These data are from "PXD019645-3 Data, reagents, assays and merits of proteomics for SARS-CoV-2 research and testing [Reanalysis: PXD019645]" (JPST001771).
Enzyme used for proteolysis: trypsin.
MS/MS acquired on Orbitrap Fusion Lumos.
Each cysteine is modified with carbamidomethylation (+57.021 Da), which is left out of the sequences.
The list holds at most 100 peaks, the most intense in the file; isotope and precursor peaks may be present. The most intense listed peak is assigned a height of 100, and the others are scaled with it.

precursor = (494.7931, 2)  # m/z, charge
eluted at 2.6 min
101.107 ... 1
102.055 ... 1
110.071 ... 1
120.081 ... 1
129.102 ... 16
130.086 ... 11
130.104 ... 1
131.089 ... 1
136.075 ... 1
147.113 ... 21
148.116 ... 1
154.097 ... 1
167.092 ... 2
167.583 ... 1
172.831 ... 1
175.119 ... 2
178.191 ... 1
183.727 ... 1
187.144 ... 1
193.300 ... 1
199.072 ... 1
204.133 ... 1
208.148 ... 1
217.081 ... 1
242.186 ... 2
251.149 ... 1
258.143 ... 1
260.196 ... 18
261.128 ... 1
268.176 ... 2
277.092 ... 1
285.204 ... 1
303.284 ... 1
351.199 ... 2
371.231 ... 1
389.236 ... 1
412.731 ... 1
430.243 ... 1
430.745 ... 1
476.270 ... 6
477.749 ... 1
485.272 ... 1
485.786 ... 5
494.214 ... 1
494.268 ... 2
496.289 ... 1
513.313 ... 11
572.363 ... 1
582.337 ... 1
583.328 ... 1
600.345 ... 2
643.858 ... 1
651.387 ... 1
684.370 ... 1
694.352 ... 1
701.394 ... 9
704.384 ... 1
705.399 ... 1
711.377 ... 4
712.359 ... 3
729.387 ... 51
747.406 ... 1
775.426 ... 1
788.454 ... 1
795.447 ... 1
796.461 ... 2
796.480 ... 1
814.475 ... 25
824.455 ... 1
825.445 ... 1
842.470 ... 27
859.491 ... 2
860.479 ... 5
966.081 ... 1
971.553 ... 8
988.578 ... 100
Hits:
  KRLDSELK [very strong, 99%]
Formula: C42H77N13O14
Monoisotopic mass: 987.5713 Da
Mass error: +0.4 ppm
Bonds covered: 6 of 7
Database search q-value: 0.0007
Measured neutral mass: 987.572 Da
Annotation: 101.11 (a1+) | 102.06 (imm E) | 129.10 (y1-H2O+) | 130.09 (y1-NH3+) | 130.10 (y1-H2O+ iso1) | 131.09 (y1-NH3+ iso1) | 147.11 (y1+) | 148.12 (y1+ iso1) | 199.07 (internal SE-H2O) | 217.08 (internal SE) | 242.19 (y2-H2O+) | 260.20 (y2+) | 268.18 (b2-NH3+) | 285.20 (b2+) | 371.23 (y3-H2O+) | 389.24 (y3+) | 412.73 (b7-H2O++) | 430.75 (y7++) | 476.27 (y4+) | 485.79 (precursor-H2O++) | 513.31 (b4+) | 582.34 (b5-H2O+) | 600.35 (b5+) | 701.39 (a6+) | 704.38 (y6+) | 711.38 (b6-H2O+) | 712.36 (b6-NH3+) | 729.39 (b6+) | 814.48 (a7+) | 824.46 (b7-H2O+) | 825.45 (b7-NH3+) | 842.47 (b7+) | 860.48 (y7+) | 988.58 (precursor+)